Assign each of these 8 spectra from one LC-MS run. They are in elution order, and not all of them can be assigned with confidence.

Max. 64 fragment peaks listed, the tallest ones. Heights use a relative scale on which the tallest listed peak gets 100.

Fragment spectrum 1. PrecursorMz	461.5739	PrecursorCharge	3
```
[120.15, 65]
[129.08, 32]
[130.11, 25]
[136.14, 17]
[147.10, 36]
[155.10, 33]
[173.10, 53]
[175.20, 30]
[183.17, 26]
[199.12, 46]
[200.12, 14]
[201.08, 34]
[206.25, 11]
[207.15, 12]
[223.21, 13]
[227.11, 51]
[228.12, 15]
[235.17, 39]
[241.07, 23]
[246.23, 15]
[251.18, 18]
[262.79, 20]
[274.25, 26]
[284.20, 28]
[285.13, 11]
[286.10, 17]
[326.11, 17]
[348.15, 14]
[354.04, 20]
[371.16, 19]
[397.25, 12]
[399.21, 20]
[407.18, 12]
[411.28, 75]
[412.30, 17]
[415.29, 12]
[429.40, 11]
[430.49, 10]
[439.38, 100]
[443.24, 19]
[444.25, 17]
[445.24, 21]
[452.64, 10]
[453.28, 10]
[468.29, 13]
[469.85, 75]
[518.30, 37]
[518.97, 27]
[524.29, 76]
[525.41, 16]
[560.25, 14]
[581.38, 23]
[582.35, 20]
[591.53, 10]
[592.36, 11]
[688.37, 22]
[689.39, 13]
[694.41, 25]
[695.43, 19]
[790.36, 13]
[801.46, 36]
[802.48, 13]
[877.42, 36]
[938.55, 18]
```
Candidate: [+42.0106]-SAFPHLQDAQVK
Conf.: probable, 85%
Modified residues: acetylation on the N-terminus; Monoisotopic mass: 1381.6990 Da; Matched intensity: 32%; Backbone bonds with an ion: 7 of 11; Residues the ladder does not order: S1-A2, P4-H5, D8-Q10
Fragment matches:
| m/z | ion |
|---|---|
| 147.10 | y1 |
| 246.23 | y2 |
| 560.25 | y5 |
| 688.37 | y6 |
| 801.46 | y7 |
| 518.30 | y9^2+ |
| 201.08 | b2 |
| 129.08 | y1-H2O |
| 183.17 | b2-H2O |
| 173.10 | a2 |
| 223.21 | y4^2+ or b4^2+ |
| 348.15 | b3 or b6^2+ |
| 445.24 | y4 or b4 |
| 469.85 | y8^2+ or b8^2+ |
| 938.55 | y8 or b8 |
| 120.15 | immonium F |
| 802.48 | y7 isotope |

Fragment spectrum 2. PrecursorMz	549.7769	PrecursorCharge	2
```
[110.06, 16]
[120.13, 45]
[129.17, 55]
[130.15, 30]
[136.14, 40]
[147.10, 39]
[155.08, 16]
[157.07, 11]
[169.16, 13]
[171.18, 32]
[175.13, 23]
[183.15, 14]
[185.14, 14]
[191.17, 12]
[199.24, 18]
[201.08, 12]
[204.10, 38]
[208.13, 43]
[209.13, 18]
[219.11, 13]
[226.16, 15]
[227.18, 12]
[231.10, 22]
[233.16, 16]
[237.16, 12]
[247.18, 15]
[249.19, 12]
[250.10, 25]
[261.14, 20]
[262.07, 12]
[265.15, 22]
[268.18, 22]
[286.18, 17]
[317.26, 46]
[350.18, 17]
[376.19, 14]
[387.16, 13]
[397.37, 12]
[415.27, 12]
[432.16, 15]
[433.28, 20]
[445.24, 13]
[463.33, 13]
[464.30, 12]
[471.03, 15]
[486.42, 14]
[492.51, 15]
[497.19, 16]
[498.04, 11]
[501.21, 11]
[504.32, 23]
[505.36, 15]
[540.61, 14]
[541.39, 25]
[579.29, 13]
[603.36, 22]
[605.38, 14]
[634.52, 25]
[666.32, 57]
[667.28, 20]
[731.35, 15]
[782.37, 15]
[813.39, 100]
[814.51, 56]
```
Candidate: [+42.0106]-DKFSFDLGK
Conf.: favoured, 70%
Other contenders: DK[+42.0106]FSFDLGK (outside chance, 5%)
The doubt is over which residue is modified.
Fragment matches under the best match:
| m/z | ion |
|---|---|
| 147.10 | y1 |
| 204.10 | y2 |
| 317.26 | y3 |
| 432.16 | y4 |
| 579.29 | y5 |
| 666.32 | y6 |
| 813.39 | y7 |
| 286.18 | b2 |
| 433.28 | b3 |
| 782.37 | b6 |
| 129.17 | y1-H2O |
| 268.18 | b2-H2O |
| 415.27 | b3-H2O or y4-NH3 |
| 120.13 | immonium F |
| 814.51 | y7 isotope |

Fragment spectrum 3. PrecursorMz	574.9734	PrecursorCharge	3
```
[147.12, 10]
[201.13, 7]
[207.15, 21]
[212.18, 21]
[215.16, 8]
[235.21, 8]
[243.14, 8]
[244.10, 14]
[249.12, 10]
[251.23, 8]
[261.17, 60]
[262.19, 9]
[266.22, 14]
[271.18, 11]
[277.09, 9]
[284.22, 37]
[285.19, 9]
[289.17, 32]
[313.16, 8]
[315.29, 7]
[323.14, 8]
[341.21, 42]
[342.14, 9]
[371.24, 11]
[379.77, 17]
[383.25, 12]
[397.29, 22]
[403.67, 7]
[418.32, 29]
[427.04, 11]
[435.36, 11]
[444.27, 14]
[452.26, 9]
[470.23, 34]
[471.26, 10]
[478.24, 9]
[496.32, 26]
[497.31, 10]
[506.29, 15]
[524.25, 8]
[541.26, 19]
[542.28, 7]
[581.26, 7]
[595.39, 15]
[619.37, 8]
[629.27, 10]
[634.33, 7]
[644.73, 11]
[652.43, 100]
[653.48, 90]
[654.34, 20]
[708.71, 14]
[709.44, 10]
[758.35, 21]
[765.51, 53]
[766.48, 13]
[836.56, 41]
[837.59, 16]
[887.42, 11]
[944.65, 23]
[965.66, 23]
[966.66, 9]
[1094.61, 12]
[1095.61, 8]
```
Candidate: [+42.0106]-VFEPNEEALGVVLHK
Conf.: probable, 90%
Modified residues: acetylation on the N-terminus; Monoisotopic mass: 1721.8988 Da; Matched intensity: 52%; Backbone bonds with an ion: 12 of 14; Residues the ladder does not order: V1-F2, E3-P4
Fragment matches:
| m/z | ion |
|---|---|
| 147.12 | y1 |
| 284.22 | y2 |
| 397.29 | y3 |
| 496.32 | y4 |
| 595.39 | y5 |
| 652.43 | y6 |
| 765.51 | y7 |
| 383.25 | y7^2+ |
| 836.56 | y8 |
| 965.66 | y9 |
| 1094.61 | y10 |
| 403.67 | y11^3+ |
| 289.17 | b2 |
| 629.27 | b5 |
| 315.29 | b5^2+ |
| 758.35 | b6 |
| 887.42 | b7 |
| 444.27 | b7^2+ |
| 266.22 | y2-H2O |
| 634.33 | y6-H2O |
| 271.18 | b2-H2O |
| 435.36 | b7-H2O^2+ |
| 261.17 | a2 |
| 497.31 | y4 isotope |
| 766.48 | y7 isotope |
| 837.59 | y8 isotope |
| 966.66 | y9 isotope |
| 1095.61 | y10 isotope |

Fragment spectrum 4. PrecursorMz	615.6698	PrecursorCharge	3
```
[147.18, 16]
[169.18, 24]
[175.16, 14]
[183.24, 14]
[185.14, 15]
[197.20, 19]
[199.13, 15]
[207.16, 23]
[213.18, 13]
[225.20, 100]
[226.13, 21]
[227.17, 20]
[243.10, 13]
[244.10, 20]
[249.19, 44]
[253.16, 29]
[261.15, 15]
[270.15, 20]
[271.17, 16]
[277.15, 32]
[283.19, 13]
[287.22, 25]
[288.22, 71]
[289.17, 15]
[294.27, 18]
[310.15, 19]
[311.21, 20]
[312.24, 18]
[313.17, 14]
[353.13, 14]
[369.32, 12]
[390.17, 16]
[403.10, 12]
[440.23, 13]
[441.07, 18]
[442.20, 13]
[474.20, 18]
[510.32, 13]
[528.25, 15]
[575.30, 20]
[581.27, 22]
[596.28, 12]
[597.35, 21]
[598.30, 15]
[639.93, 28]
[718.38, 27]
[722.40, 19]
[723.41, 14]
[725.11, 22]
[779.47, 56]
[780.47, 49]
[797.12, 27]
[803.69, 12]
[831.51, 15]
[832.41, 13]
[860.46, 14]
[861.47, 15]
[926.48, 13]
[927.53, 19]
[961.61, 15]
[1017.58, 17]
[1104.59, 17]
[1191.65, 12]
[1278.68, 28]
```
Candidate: [+26.0157]-ILGSGISSSSVLHGMVFK
Conf.: favoured, 80%
Fragment matches:
| m/z | ion |
|---|---|
| 147.18 | y1 |
| 294.27 | y2 |
| 197.20 | y3^2+ |
| 581.27 | y5 |
| 718.38 | y6 |
| 831.51 | y7 |
| 1017.58 | y9 |
| 1104.59 | y10 |
| 1191.65 | y11 |
| 596.28 | y11^2+ |
| 1278.68 | y12 |
| 639.93 | y12^2+ |
| 725.11 | y14^2+ |
| 797.12 | y16^2+ |
| 253.16 | b2 |
| 310.15 | b3 |
| 225.20 | a2 |

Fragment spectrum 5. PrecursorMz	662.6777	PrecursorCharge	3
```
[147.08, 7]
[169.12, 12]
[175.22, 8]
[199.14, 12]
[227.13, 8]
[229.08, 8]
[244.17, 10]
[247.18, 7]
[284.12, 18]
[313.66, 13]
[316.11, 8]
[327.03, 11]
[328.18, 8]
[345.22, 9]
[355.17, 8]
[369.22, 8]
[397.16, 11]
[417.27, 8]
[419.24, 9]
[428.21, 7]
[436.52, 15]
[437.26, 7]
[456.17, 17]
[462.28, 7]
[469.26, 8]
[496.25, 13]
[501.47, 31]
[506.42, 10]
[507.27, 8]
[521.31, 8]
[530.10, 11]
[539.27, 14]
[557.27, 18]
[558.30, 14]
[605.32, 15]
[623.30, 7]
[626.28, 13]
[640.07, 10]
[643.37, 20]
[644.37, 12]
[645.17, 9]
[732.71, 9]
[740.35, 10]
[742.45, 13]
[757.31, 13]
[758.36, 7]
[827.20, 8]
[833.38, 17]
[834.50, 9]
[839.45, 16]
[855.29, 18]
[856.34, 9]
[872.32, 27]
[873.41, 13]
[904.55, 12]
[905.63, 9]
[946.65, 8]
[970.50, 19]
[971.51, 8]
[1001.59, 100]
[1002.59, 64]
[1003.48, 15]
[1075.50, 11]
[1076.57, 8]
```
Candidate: [+26.0157]-EGDQTSNNIPADIVFVLK
Conf.: favoured, 80%
Fragment matches:
| m/z | ion |
|---|---|
| 147.08 | y1 |
| 506.42 | y4 |
| 605.32 | y5 |
| 833.38 | y7 |
| 417.27 | y7^2+ |
| 904.55 | y8 |
| 1001.59 | y9 |
| 501.47 | y9^2+ |
| 456.17 | b4 |
| 557.27 | b5 |
| 872.32 | b8 |
| 539.27 | b5-H2O |
| 855.29 | b8-NH3 |
| 428.21 | a4 |
| 834.50 | y7 isotope |
| 856.34 | b8-NH3 isotope |
| 873.41 | b8 isotope |
| 905.63 | y8 isotope |
| 1002.59 | y9 isotope |

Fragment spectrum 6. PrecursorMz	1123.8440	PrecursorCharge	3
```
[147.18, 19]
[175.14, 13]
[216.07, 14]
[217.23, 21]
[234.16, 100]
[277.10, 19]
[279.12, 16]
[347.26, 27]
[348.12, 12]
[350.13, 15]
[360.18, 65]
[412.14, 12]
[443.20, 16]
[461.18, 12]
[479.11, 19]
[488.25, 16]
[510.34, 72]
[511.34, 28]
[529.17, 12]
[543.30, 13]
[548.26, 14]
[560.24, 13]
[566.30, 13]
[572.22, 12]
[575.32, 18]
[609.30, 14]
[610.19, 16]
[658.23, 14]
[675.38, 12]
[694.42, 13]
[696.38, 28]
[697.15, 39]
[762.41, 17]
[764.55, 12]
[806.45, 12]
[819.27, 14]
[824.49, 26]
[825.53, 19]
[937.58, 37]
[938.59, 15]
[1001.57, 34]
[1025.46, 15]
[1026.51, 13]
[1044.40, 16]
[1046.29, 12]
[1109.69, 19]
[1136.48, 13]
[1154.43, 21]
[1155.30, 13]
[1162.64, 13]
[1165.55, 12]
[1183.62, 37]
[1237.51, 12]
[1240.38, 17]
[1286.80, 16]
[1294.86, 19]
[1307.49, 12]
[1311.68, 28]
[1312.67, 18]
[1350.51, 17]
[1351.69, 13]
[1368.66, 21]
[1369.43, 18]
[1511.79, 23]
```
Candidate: AMFESQSEDELTPFDM[+15.9949]SIQC[+125.0477]IQSVYISK isolated at M+2
Conf.: secure, 98%
Modified residues: oxidation on M16 and N-ethylmaleimide on C20; Monoisotopic mass: 3366.4982 Da; Matched intensity: 46%; Backbone bonds with an ion: 16 of 27; Residues the ladder does not order: A1-F3, S7-D9, L11-T12, P13-Q19
Fragment matches:
| m/z | ion |
|---|---|
| 147.18 | y1 |
| 234.16 | y2 |
| 347.26 | y3 |
| 510.34 | y4 |
| 609.30 | y5 |
| 696.38 | y6 |
| 824.49 | y7 |
| 937.58 | y8 |
| 1165.55 | y9 |
| 350.13 | b3 |
| 479.11 | b4 |
| 566.30 | b5 |
| 694.42 | b6 |
| 1025.46 | b9 |
| 1154.43 | b10 |
| 1368.66 | b12 |
| 806.45 | y7-H2O |
| 461.18 | b4-H2O |
| 548.26 | b5-H2O |
| 1136.48 | b10-H2O |
| 1350.51 | b12-H2O |
| 175.14 | a2 |
| 511.34 | y4 isotope |
| 938.59 | y8 isotope |
| 1155.30 | b10 isotope |
| 1351.69 | b12-H2O isotope |

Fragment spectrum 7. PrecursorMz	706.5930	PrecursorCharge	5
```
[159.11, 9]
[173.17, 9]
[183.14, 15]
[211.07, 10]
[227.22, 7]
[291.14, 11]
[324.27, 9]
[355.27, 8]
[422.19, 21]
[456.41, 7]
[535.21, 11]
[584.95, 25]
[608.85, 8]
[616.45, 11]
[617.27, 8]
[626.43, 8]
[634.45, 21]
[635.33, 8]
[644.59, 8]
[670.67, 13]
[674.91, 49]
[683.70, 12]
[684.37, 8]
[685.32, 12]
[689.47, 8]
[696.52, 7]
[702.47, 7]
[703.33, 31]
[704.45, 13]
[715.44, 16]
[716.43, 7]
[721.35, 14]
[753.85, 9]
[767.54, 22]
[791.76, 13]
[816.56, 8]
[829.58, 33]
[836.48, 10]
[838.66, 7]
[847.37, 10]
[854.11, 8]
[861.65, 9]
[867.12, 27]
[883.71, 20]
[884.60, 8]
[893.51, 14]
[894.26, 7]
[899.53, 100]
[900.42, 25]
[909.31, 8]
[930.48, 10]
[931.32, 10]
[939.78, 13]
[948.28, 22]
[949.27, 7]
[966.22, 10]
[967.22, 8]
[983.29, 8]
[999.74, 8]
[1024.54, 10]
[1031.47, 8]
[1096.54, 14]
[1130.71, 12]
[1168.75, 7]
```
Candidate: [+42.0106]-EHLLVSIPLLINHLQAESIVVHTYAAHALER
Conf.: probable, 85%
Modified residues: acetylation on the N-terminus; Monoisotopic mass: 3527.9253 Da; Matched intensity: 40%; Backbone bonds with an ion: 13 of 30; Residues the ladder does not order: E1-L3, P8-L9, I11-L14, Q15-V21, A26-R31
Fragment matches:
| m/z | ion |
|---|---|
| 696.52 | y6 |
| 767.54 | y7 |
| 930.48 | y8 |
| 1031.47 | y9 |
| 1168.75 | y10 |
| 584.95 | y10^2+ |
| 948.28 | y17^2+ |
| 791.76 | y21^3+ |
| 829.58 | y22^3+ |
| 899.53 | y24^3+ |
| 966.22 | y26^3+ |
| 422.19 | b3 |
| 535.21 | b4 |
| 634.45 | b5 |
| 721.35 | b6 |
| 291.14 | b2-H2O |
| 616.45 | b5-H2O |
| 816.56 | b7-H2O |
| 635.33 | b5 isotope |

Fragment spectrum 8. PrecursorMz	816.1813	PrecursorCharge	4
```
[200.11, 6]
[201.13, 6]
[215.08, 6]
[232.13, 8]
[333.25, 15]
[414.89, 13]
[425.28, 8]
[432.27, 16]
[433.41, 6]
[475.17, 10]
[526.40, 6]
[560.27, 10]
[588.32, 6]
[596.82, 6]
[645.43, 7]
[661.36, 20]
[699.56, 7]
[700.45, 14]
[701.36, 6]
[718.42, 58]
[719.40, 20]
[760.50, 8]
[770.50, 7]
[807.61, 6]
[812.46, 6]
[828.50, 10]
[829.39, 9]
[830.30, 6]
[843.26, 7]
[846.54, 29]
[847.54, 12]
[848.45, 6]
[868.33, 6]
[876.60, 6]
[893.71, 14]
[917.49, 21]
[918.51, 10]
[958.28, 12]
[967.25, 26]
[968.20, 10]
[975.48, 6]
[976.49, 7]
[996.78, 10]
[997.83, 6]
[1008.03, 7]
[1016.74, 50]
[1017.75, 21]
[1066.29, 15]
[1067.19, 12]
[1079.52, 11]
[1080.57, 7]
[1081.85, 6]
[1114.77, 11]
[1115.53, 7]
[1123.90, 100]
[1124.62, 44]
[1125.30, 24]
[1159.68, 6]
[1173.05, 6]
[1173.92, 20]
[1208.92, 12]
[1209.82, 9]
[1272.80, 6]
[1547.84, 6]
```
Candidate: [+26.0157]-IDLGVHVDGFIANVAHTFVVDVAQGTQVTGR
Conf.: uncertain, 50%
Fragment matches:
| m/z | ion |
|---|---|
| 232.13 | y2 |
| 333.25 | y3 |
| 432.27 | y4 |
| 560.27 | y5 |
| 718.42 | y7 |
| 846.54 | y8 |
| 917.49 | y9 |
| 425.28 | b4 |
| 760.50 | b7 |
| 1079.52 | b10 |
| 596.82 | b11^2+ |
| 1547.84 | b15 |
| 967.25 | b18^2+ |
| 1016.74 | b19^2+ |
| 1066.29 | b20^2+ |
| 1123.90 | b21^2+ |
| 1173.05 | b22^2+ |
| 1208.92 | b23^2+ |
| 1272.80 | b24^2+ |
| 215.08 | y2-NH3 |
| 700.45 | y7-H2O |
| 828.50 | y8-H2O |
| 958.28 | b18-H2O^2+ |
| 1114.77 | b21-H2O^2+ |
| 661.36 | y6 or b6 |
| 893.71 | y17^2+ or b17^2+ |
| 433.41 | y4 isotope |
| 719.40 | y7 isotope |
| 847.54 | y8 isotope |
| 918.51 | y9 isotope |
| 1080.57 | b10 isotope |

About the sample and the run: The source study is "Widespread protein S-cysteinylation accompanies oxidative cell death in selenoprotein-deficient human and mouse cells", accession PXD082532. Species listed for the study: Homo sapiens and Mus musculus. In situ TCA precipitation, lysis with NEM thiol blocking, acetone re-precipitation, in-gel trypsin digestion; C18 nanoLC 130-min gradient, Orbitrap Fusion Lumos with FAIMS (-40/-55/-70 V), DDA with HCD and ion-trap MS2. The sample: extract: in-gel tryptic digest. Proteolytic enzyme: trypsin. MS2 spectra: HCD, acquired on Orbitrap Fusion Lumos. Fragment m/z values are accurate only to about 0.5.